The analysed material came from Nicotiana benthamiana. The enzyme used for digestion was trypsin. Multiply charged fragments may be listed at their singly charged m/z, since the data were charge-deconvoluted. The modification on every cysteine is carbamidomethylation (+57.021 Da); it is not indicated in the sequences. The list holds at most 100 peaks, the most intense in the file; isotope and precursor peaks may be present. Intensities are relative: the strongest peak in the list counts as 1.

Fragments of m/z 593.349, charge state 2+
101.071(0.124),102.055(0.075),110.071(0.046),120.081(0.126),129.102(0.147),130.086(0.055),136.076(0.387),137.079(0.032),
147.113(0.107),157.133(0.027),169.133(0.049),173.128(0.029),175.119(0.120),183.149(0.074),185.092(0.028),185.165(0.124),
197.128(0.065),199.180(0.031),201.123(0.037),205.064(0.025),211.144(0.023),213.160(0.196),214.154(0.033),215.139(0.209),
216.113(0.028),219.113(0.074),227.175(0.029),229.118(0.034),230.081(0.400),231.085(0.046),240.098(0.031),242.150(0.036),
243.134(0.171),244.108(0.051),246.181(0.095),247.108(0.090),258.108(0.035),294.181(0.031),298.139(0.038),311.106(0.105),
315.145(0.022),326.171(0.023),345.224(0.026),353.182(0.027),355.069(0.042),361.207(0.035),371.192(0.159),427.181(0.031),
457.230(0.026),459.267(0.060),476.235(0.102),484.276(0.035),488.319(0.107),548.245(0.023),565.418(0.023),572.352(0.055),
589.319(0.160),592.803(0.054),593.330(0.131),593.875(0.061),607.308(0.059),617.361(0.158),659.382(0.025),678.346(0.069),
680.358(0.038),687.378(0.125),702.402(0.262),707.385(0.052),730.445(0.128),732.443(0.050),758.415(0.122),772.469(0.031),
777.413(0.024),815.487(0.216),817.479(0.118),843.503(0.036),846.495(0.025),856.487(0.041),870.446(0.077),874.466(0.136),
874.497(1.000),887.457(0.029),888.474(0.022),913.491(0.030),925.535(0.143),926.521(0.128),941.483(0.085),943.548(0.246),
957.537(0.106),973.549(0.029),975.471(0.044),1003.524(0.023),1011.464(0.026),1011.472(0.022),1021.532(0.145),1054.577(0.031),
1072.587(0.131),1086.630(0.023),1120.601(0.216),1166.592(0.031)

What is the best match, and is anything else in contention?
VIVPVAPSEFK, 0.99

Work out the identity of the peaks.
m/z 147.113: y1
m/z 294.181: y2
m/z 607.308: y5
m/z 678.346: y6
m/z 777.413: y7
m/z 874.466: y8
m/z 213.160: b2
m/z 129.102: y1-H2O
m/z 130.086: y1-NH3
m/z 874.497: b9-H2O
m/z 185.165: a2
m/z 102.055: imm. E
m/z 120.081: imm. F